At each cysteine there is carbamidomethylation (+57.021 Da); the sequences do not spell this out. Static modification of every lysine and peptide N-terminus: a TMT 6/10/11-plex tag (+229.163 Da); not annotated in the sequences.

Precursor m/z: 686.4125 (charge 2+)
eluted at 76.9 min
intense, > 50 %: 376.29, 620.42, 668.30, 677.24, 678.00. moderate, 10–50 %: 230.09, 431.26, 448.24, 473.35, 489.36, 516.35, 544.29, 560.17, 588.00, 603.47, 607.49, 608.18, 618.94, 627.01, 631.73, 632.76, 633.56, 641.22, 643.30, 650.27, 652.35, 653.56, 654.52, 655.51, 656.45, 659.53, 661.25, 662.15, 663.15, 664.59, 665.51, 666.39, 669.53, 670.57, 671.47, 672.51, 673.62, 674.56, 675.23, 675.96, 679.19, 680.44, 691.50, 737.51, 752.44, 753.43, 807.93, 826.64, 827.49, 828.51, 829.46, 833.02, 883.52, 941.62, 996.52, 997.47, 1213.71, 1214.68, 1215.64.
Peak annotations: 677.24 is precursor-18^2+, 376.29 is y1, 620.42 is y3, 544.29 is b3, 828.51 is y5, 883.52 is b6, 752.44 is b5, 996.52 is b7, 489.36 is y2, 431.26 is b2, 516.35 is a3, 691.50 is y4, 997.47 is b7 iso1, 829.46 is y5 iso1, 941.62 is y6, 753.43 is b5 iso1
First choice: SNLHAMIK
Confidence in the match: almost certain
Elemental formula: C55[13C]8H108N14[15N]2O15S | Calculated mass: 1370.8110 Da | Bond coverage: 6 of 7 | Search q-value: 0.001 | Protein match: Pre-mRNA-processing factor 40 homolog A (PRPF40A, O75400) | Position in protein: 234-241 | Taxon: Homo sapiens | Neutral mass: 1370.810 Da

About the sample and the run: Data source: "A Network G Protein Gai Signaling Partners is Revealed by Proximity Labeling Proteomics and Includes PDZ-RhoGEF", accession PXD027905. Organism of origin: Homo sapiens. Reduction with DTT, chloroacetamide alkylation, trypsin digestion, C18 desalting, TMT10plex labeling, pooled, high-pH reversed-phase fractionation into 8 fractions; nano-LC C18 50 cm, Orbitrap Fusion, multinotch SPS-MS3 quantitation. Proteins were digested with trypsin. Instrument used: Orbitrap Fusion. Fragmentation used: CID. Expect fragment mass errors of up to 0.5 m/z.